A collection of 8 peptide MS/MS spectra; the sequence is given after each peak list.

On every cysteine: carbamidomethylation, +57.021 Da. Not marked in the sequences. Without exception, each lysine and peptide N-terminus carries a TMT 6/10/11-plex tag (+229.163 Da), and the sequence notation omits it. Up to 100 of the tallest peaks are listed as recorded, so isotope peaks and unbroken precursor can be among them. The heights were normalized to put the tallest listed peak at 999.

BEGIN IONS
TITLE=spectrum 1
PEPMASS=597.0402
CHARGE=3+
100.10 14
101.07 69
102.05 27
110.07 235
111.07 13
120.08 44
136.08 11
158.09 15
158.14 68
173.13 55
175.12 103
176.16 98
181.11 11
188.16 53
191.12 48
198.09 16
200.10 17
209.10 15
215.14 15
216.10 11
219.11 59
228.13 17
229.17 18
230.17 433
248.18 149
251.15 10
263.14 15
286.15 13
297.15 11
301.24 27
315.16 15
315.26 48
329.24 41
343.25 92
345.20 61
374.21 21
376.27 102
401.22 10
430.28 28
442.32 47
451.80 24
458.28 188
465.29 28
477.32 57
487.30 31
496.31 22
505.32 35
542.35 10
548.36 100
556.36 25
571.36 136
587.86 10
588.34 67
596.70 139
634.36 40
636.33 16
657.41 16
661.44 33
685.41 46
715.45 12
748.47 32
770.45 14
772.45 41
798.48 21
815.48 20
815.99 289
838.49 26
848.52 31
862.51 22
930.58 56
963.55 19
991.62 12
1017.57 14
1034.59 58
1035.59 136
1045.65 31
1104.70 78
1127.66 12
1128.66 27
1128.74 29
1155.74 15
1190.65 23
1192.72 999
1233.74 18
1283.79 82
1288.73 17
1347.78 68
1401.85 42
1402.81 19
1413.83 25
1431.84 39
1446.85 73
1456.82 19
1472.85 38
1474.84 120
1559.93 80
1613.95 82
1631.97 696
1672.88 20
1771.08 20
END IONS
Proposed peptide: LVNELKEEK [0.90]
Modifications: only the fixed ones
Error: +1.2 ppm
Neutral mass: 1788.099 Da
Assigned peaks: y1 at 376.27; y2 at 505.32; y3 at 634.36; y4 at 991.62; y4^2 at 496.31; y5 at 1104.70; y6 at 1233.74; y7 at 1347.78; y8 at 1446.85; b1 at 343.25; b2 at 442.32; b3 at 556.36; b4 at 685.41; b5 at 798.48; b6 at 1155.74; b8 at 1413.83; a1 at 315.26; a4 at 657.41; E immonium at 102.05; whole tag at 230.17

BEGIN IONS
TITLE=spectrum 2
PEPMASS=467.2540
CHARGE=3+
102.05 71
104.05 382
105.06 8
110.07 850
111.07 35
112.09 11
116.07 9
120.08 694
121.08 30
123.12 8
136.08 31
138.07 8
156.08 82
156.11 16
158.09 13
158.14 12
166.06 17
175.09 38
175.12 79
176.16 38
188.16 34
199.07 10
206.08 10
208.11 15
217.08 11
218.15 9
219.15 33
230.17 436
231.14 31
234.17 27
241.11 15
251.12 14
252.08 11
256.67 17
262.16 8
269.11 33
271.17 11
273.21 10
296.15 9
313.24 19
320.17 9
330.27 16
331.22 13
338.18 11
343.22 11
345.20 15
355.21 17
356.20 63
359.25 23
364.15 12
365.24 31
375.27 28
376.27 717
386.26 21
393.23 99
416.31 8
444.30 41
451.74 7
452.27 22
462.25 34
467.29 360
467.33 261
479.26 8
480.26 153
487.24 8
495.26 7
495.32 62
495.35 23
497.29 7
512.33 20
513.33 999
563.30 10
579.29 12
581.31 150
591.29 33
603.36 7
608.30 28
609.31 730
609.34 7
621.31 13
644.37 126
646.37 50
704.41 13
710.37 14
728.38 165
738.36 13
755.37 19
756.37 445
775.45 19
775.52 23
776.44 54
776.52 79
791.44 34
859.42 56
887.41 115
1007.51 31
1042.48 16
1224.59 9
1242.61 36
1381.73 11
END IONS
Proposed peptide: YSEFMHK [0.99]
Modifications: only the fixed ones
Error: +2.2 ppm
Neutral mass: 1398.740 Da
Assigned peaks: y1 at 376.27; y2 at 513.33; y3 at 644.37; y4 at 791.44; y6 at 1007.51; b1 at 393.23; b2 at 480.26; b3 at 609.31; b4 at 756.37; b5 at 887.41; y1-NH3 at 359.25; y2-H2O at 495.32; y5-H2O^2 at 451.74; y6-H2O^2 at 495.26; b2-H2O at 462.25; b3-H2O at 591.29; b4-H2O at 738.36; a1 at 365.24; a2 at 452.27; a3 at 581.31; a4 at 728.38; a5 at 859.42; internal SE-H2O at 199.07; internal SE at 217.08; internal MH-CO at 241.11; internal MH at 269.11; internal SEF at 364.15; E immonium at 102.05; M immonium at 104.05; H immonium at 110.07; F immonium at 120.08; Y immonium at 136.08; whole tag at 230.17; M immonium 13C at 105.06; H immonium 13C at 111.07; F immonium 13C at 121.08

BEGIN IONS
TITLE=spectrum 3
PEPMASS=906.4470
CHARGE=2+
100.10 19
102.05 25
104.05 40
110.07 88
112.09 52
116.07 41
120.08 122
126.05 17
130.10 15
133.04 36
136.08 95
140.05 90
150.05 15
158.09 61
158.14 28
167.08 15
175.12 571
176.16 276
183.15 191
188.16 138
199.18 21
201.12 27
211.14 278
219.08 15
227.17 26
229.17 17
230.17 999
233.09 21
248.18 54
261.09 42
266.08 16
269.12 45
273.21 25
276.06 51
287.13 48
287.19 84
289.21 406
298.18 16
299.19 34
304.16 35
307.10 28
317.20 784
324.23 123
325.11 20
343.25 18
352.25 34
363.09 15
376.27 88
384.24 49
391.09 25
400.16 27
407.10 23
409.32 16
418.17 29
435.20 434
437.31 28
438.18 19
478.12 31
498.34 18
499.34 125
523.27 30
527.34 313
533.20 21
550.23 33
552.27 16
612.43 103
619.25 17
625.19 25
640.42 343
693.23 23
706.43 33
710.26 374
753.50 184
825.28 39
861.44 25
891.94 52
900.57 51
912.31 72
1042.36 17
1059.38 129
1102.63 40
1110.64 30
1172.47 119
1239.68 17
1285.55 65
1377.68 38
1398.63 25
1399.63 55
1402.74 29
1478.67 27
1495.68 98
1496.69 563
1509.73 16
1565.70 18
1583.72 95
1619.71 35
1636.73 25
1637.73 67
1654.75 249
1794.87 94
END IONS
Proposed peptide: SPLIIFSDCDMER [0.99]
Modifications: only the fixed ones
Error: -0.1 ppm
Neutral mass: 1810.879 Da
Assigned peaks: y1 at 175.12; y2 at 304.16; y3 at 435.20; y4 at 550.23; y5 at 710.26; y6 at 825.28; y7 at 912.31; y8 at 1059.38; y9 at 1172.47; y10 at 1285.55; y11 at 1398.63; y12 at 1495.68; b1 at 317.20; b3 at 527.34; b4 at 640.42; b5 at 753.50; b6 at 900.57; b8 at 1102.63; b10 at 1377.68; y1-NH3 at 158.09; y2-NH3 at 287.13; y3-NH3 at 418.17; y4-NH3 at 533.20; y5-NH3 at 693.23; y8-NH3 at 1042.36; y12-NH3 at 1478.67; a1 at 289.21; a3 at 499.34; a4 at 612.43; internal PL-CO at 183.15; internal LI-CO at 199.18; internal PL at 211.14; internal LI at 227.17; internal ME-CO at 233.09; internal ME at 261.09; internal DC at 276.06; internal PLI at 324.23; internal SDC at 363.09; internal DCD at 391.09; internal CDM at 407.10; internal PLII at 437.31; internal SDCD at 478.12; E immonium at 102.05; M immonium at 104.05; R-NH3 immonium at 112.09; F immonium at 120.08; C(cam) immonium at 133.04; whole tag at 230.17

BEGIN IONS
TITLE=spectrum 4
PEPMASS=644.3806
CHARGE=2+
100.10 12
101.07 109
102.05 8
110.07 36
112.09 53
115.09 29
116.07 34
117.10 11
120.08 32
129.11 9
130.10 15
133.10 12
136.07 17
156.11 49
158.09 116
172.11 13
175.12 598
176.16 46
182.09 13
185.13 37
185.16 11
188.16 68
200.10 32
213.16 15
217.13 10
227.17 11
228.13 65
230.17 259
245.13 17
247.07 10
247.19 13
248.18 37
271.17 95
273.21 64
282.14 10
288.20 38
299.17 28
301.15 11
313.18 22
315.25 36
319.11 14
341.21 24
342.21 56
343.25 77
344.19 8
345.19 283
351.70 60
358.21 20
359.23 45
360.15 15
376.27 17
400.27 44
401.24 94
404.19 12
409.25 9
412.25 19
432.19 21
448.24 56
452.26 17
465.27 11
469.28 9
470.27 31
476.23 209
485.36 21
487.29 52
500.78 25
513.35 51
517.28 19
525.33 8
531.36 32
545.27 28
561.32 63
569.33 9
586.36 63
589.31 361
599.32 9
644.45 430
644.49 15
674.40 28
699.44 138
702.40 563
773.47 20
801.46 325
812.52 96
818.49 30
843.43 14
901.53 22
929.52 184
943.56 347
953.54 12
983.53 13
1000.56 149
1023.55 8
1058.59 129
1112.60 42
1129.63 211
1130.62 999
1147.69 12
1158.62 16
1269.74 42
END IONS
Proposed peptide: DMILVQALR [0.99]
Modifications: only the fixed ones
Error: -9.1 ppm
Neutral mass: 1286.747 Da
Assigned peaks: y1 at 175.12; y2 at 288.20; y3 at 359.23; y4 at 487.29; y5 at 586.36; y6 at 699.44; y7 at 812.52; y8 at 943.56; b1 at 345.19; b2 at 476.23; b3 at 589.31; b4 at 702.40; b5 at 801.46; b6 at 929.52; b7 at 1000.56; y1-NH3 at 158.09; y2-NH3 at 271.17; y3-NH3 at 342.21; y4-H2O at 469.28; y4-NH3 at 470.27; y5-NH3 at 569.33; b7-NH3 at 983.53; a2 at 448.24; a3 at 561.32; a4 at 674.40; a5 at 773.47; a6 at 901.53; internal QA-CO at 172.11; internal AL at 185.13; internal LV-CO at 185.16; internal QA at 200.10; internal LV at 213.16; internal MI-CO at 217.13; internal IL at 227.17; internal VQ at 228.13; internal MI at 245.13; internal VQA at 299.17; internal QAL at 313.18; internal LVQ at 341.21; internal MIL at 358.21; internal LVQA at 412.25; Q immonium at 101.07; R-NH3 immonium at 112.09; R immonium at 129.11; whole tag at 230.17

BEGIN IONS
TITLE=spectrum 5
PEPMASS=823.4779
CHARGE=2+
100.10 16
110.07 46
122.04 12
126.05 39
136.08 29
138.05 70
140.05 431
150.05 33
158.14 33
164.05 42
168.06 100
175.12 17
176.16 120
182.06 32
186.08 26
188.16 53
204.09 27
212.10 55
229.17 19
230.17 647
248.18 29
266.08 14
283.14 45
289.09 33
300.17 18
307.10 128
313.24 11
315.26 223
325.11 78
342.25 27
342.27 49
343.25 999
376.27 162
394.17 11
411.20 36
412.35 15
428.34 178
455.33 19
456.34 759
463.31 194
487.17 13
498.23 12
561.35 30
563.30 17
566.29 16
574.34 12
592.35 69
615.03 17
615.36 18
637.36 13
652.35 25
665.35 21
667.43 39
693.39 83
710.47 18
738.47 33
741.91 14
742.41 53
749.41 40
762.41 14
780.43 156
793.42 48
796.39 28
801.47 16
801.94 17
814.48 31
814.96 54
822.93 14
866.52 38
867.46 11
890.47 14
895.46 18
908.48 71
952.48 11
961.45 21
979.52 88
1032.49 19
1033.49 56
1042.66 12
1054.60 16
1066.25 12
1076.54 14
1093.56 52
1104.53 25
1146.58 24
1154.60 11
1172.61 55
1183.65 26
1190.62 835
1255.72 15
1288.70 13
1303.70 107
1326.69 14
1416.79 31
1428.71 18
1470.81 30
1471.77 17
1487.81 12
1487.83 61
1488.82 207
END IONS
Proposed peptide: LIPNAQSTESK [0.99]
Modifications: only the fixed ones
Error: -2.4 ppm
Neutral mass: 1644.941 Da
Assigned peaks: y1 at 376.27; y2 at 463.31; y3 at 592.35; y4 at 693.39; y5 at 780.43; y6 at 908.48; y7 at 979.52; y8 at 1093.56; y9 at 1190.62; y10 at 1303.70; y10^2 at 652.35; b1 at 343.25; b2 at 456.34; b4 at 667.43; b5 at 738.47; b6 at 866.52; b8 at 1054.60; b9 at 1183.65; y3-H2O at 574.34; y5-H2O at 762.41; y6-H2O at 890.47; y8-NH3 at 1076.54; y9-H2O at 1172.61; a1 at 315.26; a2 at 428.34; a5 at 710.47; parent-H2O^2 at 814.48; parent-NH3^2 at 814.96; internal PN at 212.10; internal PNA at 283.14; internal PNAQ at 411.20; internal PNAQS at 498.23; whole tag at 230.17

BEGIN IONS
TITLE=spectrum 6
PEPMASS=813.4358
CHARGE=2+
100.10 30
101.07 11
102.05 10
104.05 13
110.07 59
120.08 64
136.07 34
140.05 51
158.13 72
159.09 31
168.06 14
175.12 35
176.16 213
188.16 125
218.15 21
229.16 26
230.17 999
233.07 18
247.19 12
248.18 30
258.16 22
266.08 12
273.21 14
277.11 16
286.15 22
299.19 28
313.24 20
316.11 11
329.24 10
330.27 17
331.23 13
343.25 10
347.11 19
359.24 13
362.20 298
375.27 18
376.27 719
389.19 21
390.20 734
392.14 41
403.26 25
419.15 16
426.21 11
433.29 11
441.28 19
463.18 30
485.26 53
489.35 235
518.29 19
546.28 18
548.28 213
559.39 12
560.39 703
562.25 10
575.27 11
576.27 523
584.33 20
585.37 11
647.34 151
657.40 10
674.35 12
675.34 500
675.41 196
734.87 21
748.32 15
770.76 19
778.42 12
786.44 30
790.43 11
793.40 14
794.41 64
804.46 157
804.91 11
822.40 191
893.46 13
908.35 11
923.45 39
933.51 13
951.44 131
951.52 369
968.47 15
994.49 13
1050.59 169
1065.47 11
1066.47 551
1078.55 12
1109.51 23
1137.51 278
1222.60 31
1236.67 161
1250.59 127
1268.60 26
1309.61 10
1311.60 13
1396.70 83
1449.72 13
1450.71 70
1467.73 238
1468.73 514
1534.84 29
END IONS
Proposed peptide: CWVFEDAIK [0.99]
Modifications: only the fixed ones
Error: -7.3 ppm
Neutral mass: 1624.857 Da
Assigned peaks: y1 at 376.27; y2 at 489.35; y3 at 560.39; y4 at 675.41; y5 at 804.46; y6 at 951.52; y7 at 1050.59; y8 at 1236.67; b1 at 390.20; b2 at 576.27; b3 at 675.34; b4 at 822.40; b5 at 951.44; b6 at 1066.47; b7 at 1137.51; b8 at 1250.59; y1-NH3 at 359.24; y4-H2O at 657.40; y5-H2O at 786.44; y6-H2O at 933.51; a1 at 362.20; a2 at 548.28; a3 at 647.34; a5 at 923.45; a7 at 1109.51; a8 at 1222.60; parent-NH3^2 at 804.91; internal WV-CO at 258.16; internal FE at 277.11; internal WV at 286.15; internal EDA at 316.11; internal FED at 392.14; internal FEDA at 463.18; E immonium at 102.05; F immonium at 120.08; W immonium at 159.09; whole tag at 230.17

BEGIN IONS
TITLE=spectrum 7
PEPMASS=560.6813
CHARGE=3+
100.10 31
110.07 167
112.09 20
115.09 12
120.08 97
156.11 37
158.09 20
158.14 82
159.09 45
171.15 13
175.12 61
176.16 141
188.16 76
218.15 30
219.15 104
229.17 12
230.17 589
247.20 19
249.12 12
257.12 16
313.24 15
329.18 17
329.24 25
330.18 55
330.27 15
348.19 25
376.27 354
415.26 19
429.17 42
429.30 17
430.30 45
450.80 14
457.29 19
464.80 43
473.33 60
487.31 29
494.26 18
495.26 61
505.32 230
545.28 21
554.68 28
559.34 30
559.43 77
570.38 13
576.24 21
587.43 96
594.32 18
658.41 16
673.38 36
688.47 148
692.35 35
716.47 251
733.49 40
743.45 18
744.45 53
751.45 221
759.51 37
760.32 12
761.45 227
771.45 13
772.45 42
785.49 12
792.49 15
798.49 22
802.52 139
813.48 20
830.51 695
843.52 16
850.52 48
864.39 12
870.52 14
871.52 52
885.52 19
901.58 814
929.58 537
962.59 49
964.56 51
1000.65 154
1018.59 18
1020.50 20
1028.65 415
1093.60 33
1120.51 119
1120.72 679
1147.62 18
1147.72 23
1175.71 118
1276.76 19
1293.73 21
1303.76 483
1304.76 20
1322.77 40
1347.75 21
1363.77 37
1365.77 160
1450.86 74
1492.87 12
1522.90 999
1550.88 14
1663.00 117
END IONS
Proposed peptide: KENVVFEK [0.99]
Modifications: only the fixed ones
Error: -0.3 ppm
Neutral mass: 1679.022 Da
Assigned peaks: y1 at 376.27; y2 at 505.32; y4 at 751.45; y5 at 850.52; y6 at 964.56; y7 at 1093.60; b1 at 587.43; b2 at 716.47; b3 at 830.51; b4 at 929.58; b5 at 1028.65; b6 at 1175.71; y2-H2O at 487.31; b3-NH3 at 813.48; a2 at 688.47; a3 at 802.52; a4 at 901.58; a5 at 1000.65; a6 at 1147.72; parent-H2O^3 at 554.68; F immonium at 120.08; whole tag at 230.17

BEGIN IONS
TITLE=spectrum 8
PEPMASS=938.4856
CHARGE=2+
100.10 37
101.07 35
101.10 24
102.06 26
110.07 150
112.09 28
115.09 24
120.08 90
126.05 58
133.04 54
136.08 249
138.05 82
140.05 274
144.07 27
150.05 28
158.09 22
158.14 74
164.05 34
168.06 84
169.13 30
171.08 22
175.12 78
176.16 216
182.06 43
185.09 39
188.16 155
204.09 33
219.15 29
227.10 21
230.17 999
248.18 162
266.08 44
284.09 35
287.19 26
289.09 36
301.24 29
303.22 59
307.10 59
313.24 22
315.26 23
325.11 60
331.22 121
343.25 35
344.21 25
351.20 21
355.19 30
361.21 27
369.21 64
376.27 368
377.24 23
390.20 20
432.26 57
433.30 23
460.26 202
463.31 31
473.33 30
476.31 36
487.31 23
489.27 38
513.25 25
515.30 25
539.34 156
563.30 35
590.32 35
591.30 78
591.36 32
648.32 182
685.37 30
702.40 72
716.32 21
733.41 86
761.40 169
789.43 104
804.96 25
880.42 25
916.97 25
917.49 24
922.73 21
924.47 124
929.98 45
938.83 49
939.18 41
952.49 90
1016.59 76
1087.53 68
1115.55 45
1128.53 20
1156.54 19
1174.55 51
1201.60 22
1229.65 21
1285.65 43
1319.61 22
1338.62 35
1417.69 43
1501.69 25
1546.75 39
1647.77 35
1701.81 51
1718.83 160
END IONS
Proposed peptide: TEMGLYYSYYK [0.99]
Modifications: only the fixed ones
Error: +1.9 ppm
Neutral mass: 1874.957 Da
Assigned peaks: y1 at 376.27; y2 at 539.34; y3 at 702.40; y4 at 789.43; y5 at 952.49; y6 at 1115.55; y8 at 1285.65; b1 at 331.22; b2 at 460.26; b3 at 591.30; b4 at 648.32; b5 at 761.40; b6 at 924.47; b7 at 1087.53; b8 at 1174.55; y3-NH3 at 685.37; b8-H2O at 1156.54; b9-H2O at 1319.61; a1 at 303.22; a2 at 432.26; a3 at 563.30; a5 at 733.41; E immonium at 102.06; Y immonium at 136.08; whole tag at 230.17

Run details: The sample was obtained from Nematostella vectensis. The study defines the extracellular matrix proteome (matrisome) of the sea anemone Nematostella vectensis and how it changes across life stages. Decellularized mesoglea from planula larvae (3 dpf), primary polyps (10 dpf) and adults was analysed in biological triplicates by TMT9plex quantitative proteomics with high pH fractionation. The protein sample was treated with trypsin for digestion. These spectra were measured on Q Exactive.